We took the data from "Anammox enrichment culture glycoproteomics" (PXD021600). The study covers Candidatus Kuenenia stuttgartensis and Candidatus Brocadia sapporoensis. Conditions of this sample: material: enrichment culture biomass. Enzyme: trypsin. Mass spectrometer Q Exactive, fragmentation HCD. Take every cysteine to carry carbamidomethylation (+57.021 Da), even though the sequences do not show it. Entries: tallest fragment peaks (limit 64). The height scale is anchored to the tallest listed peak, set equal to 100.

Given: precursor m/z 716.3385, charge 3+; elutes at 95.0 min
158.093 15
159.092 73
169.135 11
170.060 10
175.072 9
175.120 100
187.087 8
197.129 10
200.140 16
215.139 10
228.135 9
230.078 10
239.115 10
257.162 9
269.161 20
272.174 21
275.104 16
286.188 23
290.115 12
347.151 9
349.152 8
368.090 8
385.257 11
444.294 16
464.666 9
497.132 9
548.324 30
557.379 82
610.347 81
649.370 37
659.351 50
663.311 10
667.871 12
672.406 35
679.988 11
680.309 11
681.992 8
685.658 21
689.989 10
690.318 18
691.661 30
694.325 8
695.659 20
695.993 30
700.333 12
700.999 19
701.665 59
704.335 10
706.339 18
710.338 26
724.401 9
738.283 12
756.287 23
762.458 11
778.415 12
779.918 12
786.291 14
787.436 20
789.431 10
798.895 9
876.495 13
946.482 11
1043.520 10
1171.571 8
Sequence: SSTQEELDYLRDDLGLVR with a calcium ion in place of two protons (+37.947 Da) (unlocalised) (0.40); else anything else (0.60)
Explained peaks:
- 175.120: y1+
- 557.379: y5+
- 610.347: y10++
- 659.351: y11-NH3++
- 672.406: y6+
- 710.338: prec-H2O+++
- 787.436: y7+
- 444.294: y4+
- 158.093: y1-NH3+
- 779.918: y13-H2O++
- 175.072: b2+
- 257.162: y2-NH3+
- 724.401: y12++